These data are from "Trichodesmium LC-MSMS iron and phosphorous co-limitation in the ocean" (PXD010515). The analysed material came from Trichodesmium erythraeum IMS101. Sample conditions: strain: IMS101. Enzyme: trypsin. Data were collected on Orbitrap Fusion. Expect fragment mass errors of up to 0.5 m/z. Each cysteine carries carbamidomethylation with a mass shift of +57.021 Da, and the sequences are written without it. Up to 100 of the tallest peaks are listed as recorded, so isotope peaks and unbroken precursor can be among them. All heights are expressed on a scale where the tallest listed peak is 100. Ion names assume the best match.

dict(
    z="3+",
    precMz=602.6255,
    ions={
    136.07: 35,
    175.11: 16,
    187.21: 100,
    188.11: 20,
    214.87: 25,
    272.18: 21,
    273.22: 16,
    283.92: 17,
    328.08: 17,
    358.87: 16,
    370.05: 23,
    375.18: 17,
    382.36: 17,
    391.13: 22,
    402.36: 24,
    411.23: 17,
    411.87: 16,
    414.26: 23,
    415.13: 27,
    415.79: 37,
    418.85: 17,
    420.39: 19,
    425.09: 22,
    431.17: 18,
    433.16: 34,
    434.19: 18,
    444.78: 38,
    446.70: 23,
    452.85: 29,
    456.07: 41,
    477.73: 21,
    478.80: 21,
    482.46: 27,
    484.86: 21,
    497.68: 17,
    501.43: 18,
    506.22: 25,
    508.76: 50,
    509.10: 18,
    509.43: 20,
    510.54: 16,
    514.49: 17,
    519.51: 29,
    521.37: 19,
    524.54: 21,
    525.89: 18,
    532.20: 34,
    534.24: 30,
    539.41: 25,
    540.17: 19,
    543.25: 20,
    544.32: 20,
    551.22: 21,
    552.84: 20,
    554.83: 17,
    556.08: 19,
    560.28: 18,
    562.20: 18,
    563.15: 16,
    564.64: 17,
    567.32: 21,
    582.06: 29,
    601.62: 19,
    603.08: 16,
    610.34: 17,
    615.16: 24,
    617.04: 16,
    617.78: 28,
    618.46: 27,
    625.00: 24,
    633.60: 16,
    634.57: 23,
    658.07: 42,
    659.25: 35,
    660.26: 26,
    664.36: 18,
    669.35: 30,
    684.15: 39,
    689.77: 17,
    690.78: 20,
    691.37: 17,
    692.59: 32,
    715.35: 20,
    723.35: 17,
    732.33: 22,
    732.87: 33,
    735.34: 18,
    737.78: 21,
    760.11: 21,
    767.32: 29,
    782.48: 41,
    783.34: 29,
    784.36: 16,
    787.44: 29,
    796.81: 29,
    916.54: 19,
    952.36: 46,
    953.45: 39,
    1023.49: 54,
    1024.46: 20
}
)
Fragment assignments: 175.11 is y1+ +R | 433.16 is y4+ +GSN | 532.20 is y5+ +V | 669.35 is y6+ +H | 782.48 is y7+ +L | 508.76 is y9++ +SM[+15.9949] | 544.32 is y10++ +A | 732.33 is y13++ +M[+15.9949]TQ | 272.18 is b3+ +TLG | 187.21 is a2+
Proposed peptide: TLGAM[+15.9949]TQASM[+15.9949]LHVGSNR
Reliability: 0.99
Next best: -
Formula: C72H124N24O26S2
Calculated mass: 1804.8560 Da
Share of listed intensity explained: 15%
Bond coverage: 9 of 16
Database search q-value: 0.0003
From protein: Arginine decarboxylase (Tery_1276, Q116G3)
Residues: 228-244
Species: Trichodesmium erythraeum
Order taken from the database: T1-G3, M5-Q7, S9-M10, G14-N16